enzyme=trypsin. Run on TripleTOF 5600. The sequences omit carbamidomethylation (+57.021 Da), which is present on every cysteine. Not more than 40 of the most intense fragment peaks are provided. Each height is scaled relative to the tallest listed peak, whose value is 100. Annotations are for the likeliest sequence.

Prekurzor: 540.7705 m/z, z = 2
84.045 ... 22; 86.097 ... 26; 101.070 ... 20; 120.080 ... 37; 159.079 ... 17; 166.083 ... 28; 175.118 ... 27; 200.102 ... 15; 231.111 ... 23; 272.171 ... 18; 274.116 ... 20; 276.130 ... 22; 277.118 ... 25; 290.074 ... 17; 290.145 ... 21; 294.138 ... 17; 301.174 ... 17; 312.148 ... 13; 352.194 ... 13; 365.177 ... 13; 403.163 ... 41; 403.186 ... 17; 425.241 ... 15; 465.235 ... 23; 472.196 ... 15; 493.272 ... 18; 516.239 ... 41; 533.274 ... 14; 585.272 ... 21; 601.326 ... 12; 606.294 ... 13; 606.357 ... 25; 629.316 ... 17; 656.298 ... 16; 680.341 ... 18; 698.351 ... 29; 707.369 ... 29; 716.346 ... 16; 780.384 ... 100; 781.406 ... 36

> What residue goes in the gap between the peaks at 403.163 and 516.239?
For a gap of 113.076, the match is leucine or isoleucine (L/I), with residue mass 113.084.

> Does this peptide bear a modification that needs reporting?
No, none to report.

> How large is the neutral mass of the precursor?
From (m/z − 1.00728) × 2 we get 1079.526 Da.

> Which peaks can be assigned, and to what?
516.239: b4, 403.163: b3, 120.080: Imm-F, 698.351: b6-H2O, 166.083: y1, 86.097: Imm-L/I, 277.118: y2-NH3, 84.045: Imm-E-H2O, 101.070: Imm-Q, 365.177: y3

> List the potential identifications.
  LCELLSAQF 90%

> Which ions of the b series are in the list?
b3 and b4.

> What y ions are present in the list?
y1 and y3.